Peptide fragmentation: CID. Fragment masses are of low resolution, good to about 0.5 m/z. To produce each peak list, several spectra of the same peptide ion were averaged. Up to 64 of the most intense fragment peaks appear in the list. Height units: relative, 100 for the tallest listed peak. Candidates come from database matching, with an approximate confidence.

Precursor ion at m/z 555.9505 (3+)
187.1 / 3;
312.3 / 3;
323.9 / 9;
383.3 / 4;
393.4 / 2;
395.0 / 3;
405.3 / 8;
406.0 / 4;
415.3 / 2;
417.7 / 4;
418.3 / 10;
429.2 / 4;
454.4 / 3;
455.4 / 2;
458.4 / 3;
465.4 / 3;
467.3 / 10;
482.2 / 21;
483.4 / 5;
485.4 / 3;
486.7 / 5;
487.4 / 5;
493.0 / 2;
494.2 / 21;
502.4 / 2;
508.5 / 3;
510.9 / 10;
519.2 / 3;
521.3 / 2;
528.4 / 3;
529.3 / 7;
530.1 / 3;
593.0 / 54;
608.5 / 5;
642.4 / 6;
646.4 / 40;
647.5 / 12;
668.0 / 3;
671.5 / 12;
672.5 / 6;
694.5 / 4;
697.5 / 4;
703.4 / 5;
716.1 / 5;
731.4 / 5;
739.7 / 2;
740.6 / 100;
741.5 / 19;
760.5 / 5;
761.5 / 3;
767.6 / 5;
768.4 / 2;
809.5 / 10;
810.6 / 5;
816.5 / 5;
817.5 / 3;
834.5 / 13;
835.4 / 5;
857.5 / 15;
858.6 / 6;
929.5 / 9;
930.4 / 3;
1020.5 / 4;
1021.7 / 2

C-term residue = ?
Lysine, written K.

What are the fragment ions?
mz,ion
418.3,y4
646.4,y6
323.9,y6^2+
809.5,y7
405.3,y7^2+
593.0,y10^2+
642.4,y11^2+
740.6,y13^2+
187.1,b2
383.3,b4
482.2,b5
694.5,b7
857.5,b8
429.2,b8^2+
1020.5,b9
510.9,b9^2+
760.5,b14^2+
529.3,y5-H2O
483.4,b5 isotope
647.5,y6 isotope
810.6,y7 isotope
858.6,b8 isotope

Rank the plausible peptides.
DAPVVPDYYVESLAK - 99%

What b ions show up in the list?
b2, b4, b5, b7, b8, b9 and b14.

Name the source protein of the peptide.
4-nitrophenylphosphatase (pho2, Q00472), residues 279 to 293.

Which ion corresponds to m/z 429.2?
m/z 429.2, ion b8^2+, the first 8 residues (DAPVVPDY), charge 2+.

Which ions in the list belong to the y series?
y4, y6, y7, y10, y11 and y13.